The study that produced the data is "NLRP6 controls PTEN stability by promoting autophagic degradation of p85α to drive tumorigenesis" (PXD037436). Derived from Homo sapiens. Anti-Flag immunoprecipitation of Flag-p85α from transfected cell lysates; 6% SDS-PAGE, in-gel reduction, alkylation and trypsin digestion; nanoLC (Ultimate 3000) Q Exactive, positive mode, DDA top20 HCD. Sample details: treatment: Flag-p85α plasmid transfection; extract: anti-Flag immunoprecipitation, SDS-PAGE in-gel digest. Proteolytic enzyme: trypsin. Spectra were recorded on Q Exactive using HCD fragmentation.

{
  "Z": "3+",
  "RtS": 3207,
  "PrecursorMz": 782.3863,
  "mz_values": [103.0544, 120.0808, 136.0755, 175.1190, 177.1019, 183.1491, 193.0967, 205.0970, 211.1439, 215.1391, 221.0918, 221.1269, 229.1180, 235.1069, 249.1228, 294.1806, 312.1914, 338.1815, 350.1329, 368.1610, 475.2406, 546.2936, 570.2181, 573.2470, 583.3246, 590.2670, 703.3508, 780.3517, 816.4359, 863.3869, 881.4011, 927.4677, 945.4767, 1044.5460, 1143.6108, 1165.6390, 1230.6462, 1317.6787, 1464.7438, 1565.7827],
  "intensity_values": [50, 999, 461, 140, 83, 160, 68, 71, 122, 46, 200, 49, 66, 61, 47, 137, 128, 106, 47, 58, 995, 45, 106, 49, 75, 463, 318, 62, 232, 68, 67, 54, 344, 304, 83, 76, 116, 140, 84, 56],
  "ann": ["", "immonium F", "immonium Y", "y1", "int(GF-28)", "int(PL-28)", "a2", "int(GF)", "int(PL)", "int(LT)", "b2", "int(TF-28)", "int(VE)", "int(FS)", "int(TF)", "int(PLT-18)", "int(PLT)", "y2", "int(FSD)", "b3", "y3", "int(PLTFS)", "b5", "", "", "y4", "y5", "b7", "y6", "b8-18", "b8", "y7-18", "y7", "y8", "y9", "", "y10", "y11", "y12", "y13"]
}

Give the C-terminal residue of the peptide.
The residue is arginine (R).

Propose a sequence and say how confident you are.
- YGFSDPLTFSSVVELIN[+0.9840]HYR 0.99

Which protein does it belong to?
Phosphatidylinositol 3-kinase regulatory subunit alpha (PIK3R1, P27986), residues 390 to 409.